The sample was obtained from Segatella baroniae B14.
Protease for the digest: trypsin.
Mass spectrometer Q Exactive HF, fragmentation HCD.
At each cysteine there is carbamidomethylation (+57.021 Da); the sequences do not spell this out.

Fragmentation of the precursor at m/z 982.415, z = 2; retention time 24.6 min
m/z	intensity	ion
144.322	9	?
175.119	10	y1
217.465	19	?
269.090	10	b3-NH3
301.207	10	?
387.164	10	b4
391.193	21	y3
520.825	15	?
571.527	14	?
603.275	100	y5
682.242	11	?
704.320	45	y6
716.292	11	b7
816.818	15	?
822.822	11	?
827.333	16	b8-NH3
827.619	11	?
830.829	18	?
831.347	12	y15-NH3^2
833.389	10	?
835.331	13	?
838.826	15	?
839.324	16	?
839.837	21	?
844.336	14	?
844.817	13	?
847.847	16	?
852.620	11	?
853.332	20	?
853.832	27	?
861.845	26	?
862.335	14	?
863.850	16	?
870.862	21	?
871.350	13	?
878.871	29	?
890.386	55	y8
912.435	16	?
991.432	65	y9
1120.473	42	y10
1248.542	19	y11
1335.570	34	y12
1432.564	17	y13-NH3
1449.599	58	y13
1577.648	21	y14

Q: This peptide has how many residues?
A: The peptide has 18 residues.

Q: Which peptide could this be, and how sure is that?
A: {"NGNTQNSQETGETPDSER": "99%"}

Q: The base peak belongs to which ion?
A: Identity of m/z 603.275: y5 - the last 5 residues (PDSER), charge 1+.

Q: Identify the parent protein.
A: Outer membrane protein beta-barrel domain-containing protein (PBR_0800, D8E0H5), residues 378 to 395.